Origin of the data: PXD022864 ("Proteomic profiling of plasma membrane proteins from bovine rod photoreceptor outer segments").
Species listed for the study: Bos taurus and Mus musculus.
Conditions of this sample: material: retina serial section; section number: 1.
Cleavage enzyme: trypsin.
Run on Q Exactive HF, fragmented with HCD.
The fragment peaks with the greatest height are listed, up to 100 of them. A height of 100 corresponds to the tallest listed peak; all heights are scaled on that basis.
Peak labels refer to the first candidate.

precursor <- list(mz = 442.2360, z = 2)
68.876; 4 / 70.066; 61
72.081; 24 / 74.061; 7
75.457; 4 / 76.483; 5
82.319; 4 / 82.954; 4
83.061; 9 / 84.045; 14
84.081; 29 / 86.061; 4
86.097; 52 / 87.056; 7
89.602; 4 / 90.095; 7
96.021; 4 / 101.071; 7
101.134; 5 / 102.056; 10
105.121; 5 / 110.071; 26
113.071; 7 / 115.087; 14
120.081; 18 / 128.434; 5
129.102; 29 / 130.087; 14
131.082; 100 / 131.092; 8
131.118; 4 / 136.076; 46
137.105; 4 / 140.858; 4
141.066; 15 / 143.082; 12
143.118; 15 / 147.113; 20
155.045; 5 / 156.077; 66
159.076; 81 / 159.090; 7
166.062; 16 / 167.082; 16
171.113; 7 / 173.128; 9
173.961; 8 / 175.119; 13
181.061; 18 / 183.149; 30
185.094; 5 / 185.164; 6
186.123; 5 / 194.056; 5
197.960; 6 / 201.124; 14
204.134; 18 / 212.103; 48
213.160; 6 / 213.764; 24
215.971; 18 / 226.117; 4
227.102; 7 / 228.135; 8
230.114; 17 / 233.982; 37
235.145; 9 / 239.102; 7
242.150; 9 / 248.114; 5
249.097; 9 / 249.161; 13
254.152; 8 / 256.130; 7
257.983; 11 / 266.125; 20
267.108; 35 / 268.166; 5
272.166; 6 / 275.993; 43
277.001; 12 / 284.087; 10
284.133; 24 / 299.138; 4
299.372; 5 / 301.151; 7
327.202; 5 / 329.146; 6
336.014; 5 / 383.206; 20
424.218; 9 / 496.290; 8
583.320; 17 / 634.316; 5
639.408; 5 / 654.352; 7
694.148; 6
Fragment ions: a2 (131.082); b2 (159.076); y1 (156.077); imm(L/I) (86.097); b3-H2O (212.103); y2-NH3 (267.108); imm(H) (110.071); y2 (284.133); imm(V) (72.081); y2-H2O (266.125); y3 (383.206); b3 (230.114); y5 (583.320); b2-H2O (141.066); imm(Q-NH3) (84.045); y4 (496.290); imm(Q) (101.071); b4 (301.151); y6 (654.352)
Match: ASAASLVQH
Reliability: very strong, 99%
Modifications: none; Formula: C37H62N12O13; Precursor mass error: +1.7 ppm; Bond coverage: 7 of 8; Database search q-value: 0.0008; Cleavage: one end was not made by the enzyme; Order taken from the database: A1-S2